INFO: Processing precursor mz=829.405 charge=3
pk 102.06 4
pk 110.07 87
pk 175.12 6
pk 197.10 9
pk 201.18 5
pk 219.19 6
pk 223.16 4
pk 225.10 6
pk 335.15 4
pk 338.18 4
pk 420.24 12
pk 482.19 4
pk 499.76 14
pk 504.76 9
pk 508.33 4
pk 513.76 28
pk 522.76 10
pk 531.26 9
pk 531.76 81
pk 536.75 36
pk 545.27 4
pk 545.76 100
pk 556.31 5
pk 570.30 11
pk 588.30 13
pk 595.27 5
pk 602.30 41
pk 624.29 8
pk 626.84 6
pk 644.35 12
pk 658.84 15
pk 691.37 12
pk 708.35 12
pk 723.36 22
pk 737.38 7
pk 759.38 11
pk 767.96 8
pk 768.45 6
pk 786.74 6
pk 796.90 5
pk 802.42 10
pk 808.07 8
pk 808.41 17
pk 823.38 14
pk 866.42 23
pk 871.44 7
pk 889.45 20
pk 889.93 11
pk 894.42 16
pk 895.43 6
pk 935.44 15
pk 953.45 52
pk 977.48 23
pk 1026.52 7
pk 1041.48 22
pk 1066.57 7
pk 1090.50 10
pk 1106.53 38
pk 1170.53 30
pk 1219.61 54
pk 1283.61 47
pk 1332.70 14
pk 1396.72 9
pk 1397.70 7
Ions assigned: y1 at 175.12, y2 at 335.15, y3 at 482.19, y4 at 595.27, y5 at 708.35, y6 at 823.38, y7 at 894.42, y8 at 1041.48, y9 at 1170.53, y10 at 1283.61, b1 at 420.24, b3 at 624.29, b4 at 737.38, b5 at 866.42, b6 at 953.45, b7 at 1090.50, b7^2 at 545.76, b8^2 at 602.30, b9^2 at 658.84, b10^2 at 723.36, b11^2 at 796.90, b13^2 at 889.93, y5-CH4SO at 644.35, y6-CH4SO at 759.38, y8-CH4SO at 977.48, y9-CH4SO at 1106.53, y10-CH4SO at 1219.61, y11-CH4SO at 1332.70, b5-CH4SO at 802.42, b6-CH4SO at 889.45, b6-H2O at 935.44, b7-CH4SO at 1026.52, b7-H2O^2 at 536.75, precursor-CH4SO^3 at 808.07, internal SH-CO at 197.10, internal SH at 225.10, internal SHI at 338.18, E immonium at 102.06, H immonium at 110.07, precursor-CH4SO^3 iso1 at 808.41
Ranked matches:
* (itraq8)-DM(ox)GLESHIIEFADILM(ox)C(cam)R (confidence 99%)
Modified residues: an iTRAQ 8-plex tag on the N-terminus, oxidation on M2, oxidation on M16 and carbamidomethylation on C17; Molecular formula: C99[13C]7H172N27[15N]O34S3; Matched intensity: 75%; Bond coverage: 16 of 17; Residues whose order the peaks leave open: M2-G3

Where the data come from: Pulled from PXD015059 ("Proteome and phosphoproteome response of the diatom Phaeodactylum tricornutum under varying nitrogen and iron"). Biological source: Phaeodactylum tricornutum. The sample: material: cells. The digest was prepared with trypsin. Measured on LTQ Orbitrap Velos.